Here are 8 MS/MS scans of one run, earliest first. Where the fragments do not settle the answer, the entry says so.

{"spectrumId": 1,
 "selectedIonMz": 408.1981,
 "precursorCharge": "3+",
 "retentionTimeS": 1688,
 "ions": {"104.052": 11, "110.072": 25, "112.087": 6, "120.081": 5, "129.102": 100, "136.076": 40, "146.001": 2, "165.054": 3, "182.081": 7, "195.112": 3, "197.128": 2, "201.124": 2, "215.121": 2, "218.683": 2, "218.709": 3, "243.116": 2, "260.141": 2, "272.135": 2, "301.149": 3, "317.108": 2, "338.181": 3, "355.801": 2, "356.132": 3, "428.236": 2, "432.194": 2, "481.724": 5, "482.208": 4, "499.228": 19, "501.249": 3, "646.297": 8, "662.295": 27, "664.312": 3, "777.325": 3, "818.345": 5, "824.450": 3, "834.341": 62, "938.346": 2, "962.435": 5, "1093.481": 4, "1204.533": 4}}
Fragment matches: no ion series assigned
Candidates, best first: unassigned

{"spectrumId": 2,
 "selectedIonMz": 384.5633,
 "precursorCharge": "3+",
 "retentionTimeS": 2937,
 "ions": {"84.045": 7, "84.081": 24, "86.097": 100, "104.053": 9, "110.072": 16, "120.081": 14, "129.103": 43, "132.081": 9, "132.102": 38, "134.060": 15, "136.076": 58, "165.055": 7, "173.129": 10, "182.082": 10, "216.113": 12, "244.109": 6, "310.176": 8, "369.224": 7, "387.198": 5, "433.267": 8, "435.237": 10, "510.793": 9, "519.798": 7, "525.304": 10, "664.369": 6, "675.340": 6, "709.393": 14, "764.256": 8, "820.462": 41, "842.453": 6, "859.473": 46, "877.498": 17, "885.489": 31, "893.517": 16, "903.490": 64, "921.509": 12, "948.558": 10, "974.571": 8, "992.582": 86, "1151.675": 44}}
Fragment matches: no ion series assigned
Candidates, best first: no peptide assigned

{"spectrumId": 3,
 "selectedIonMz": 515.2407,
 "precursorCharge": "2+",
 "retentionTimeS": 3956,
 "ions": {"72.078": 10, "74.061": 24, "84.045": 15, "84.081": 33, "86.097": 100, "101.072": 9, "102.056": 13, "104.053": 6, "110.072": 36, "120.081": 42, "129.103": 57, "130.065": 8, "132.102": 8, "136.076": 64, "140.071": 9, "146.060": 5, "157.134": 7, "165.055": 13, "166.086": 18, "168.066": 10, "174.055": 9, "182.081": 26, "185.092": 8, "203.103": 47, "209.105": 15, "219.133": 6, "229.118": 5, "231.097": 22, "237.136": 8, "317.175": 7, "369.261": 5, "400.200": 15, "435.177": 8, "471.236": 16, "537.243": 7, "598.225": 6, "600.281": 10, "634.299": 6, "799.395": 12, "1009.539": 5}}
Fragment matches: no ion series assigned
Candidates, best first: none found

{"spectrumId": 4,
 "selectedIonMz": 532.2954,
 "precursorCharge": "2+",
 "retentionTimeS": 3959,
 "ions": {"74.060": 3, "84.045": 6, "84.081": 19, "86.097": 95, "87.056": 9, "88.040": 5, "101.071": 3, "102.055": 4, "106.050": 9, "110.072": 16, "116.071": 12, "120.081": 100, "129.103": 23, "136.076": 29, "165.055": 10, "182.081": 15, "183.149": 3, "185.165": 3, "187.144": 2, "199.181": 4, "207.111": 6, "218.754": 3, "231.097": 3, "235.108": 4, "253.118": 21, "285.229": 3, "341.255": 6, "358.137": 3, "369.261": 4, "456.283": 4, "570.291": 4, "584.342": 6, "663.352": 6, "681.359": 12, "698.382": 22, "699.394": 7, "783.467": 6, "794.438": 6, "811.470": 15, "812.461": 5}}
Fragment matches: y1 at 106.050, y2 at 253.118, b3 at 341.255, b4 at 456.283, b5 at 584.342, b6 at 698.382, b7 at 811.470, y1-H2O at 88.040, y2-H2O at 235.108, b6-NH3 at 681.359, b7-NH3 at 794.438, internal-DQN at 358.137, Q-NH3 immonium at 84.045, K-NH3 immonium at 84.081, L/I immonium at 86.097, N immonium at 87.056, Q immonium at 101.071, F immonium at 120.081
Candidates, best first:
#1 KLVDQNIFS (confidence 98%)
Explained intensity: 67%; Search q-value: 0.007; Taxon: Homo sapiens

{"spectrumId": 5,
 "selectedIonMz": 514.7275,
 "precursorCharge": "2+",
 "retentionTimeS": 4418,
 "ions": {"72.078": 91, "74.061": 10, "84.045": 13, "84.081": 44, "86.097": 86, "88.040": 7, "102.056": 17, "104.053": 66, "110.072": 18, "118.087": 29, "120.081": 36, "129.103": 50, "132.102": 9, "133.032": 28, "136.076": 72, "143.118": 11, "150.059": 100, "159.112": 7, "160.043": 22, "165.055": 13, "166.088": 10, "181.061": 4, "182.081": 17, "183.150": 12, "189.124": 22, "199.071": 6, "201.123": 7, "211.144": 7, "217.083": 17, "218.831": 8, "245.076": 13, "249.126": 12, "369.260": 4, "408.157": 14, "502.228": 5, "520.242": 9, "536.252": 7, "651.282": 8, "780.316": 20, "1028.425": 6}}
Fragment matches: y1 at 150.059, y2 at 249.126, b2 at 245.076, b4 at 520.242, b5 at 651.282, b6 at 780.316, b4-H2O at 502.228, a1 at 88.040, a2 at 217.083, internal-FME at 408.157, internal-EKFM at 536.252, V immonium at 72.078, E-H2O immonium at 84.045, K-NH3 immonium at 84.081, E immonium at 102.056, M immonium at 104.053, F immonium at 120.081
Candidates, best first:
#1 DEKFMEVM (confidence 95%)
Explained intensity: 51%; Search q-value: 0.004; Taxon: Homo sapiens

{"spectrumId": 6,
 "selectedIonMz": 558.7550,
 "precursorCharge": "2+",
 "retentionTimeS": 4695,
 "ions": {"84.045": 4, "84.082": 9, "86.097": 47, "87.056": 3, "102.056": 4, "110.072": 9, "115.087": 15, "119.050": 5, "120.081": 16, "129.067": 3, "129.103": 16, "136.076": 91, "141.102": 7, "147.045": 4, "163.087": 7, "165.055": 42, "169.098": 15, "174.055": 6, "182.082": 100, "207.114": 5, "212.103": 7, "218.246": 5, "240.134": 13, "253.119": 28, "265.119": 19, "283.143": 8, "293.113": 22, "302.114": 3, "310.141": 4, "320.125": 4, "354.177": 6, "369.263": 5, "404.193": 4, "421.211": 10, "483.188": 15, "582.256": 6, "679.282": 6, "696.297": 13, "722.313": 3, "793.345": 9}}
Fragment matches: no ion series assigned
Candidates, best first: not identified

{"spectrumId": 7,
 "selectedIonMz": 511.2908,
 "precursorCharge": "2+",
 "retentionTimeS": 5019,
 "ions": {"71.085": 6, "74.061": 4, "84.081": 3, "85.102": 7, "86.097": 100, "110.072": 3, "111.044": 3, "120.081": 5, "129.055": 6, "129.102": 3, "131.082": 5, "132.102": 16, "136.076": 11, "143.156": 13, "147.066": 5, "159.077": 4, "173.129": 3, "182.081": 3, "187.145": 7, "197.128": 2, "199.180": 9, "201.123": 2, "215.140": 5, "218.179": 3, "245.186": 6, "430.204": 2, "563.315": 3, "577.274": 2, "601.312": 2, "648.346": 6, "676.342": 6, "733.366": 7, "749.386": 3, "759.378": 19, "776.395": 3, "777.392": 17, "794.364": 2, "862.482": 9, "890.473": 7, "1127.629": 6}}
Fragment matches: y1 at 132.102, y2 at 245.186, b2 at 159.077, b4 at 430.204, b5 at 577.274, b6 at 676.342, b7 at 777.392, b8 at 890.473, b7-H2O at 759.378, a2 at 131.082, a6 at 648.346, a8 at 862.482, internal-VT-CO at 173.129, internal-TL-CO at 187.145, internal-TL-H2O at 197.128, internal-VT at 201.123, internal-TL at 215.140, T immonium at 74.061, L/I immonium at 86.097, F immonium at 120.081
Candidates, best first:
#1 SADRFVTLL (confidence 95%)
Explained intensity: 69%; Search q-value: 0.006; Taxon: Homo sapiens

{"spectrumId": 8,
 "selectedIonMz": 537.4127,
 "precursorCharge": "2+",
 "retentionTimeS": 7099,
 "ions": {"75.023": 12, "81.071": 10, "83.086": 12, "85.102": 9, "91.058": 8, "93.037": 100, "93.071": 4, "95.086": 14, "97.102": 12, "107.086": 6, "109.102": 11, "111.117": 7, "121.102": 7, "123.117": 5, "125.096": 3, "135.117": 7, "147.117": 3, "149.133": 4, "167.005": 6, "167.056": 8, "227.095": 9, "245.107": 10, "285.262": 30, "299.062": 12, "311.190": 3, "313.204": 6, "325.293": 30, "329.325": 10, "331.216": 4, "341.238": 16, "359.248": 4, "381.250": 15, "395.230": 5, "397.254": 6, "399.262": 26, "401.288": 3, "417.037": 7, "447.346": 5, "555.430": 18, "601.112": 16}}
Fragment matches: no ion series assigned
Candidates, best first: no peptide assigned

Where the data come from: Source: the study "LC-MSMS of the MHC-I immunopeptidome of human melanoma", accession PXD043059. Organism(s): Homo sapiens. Sample details: extract: MHC class I immunoprecipitated peptides. Was there a digestion step? No, the peptides were measured without protease treatment. Instrument of acquisition: orbitrap.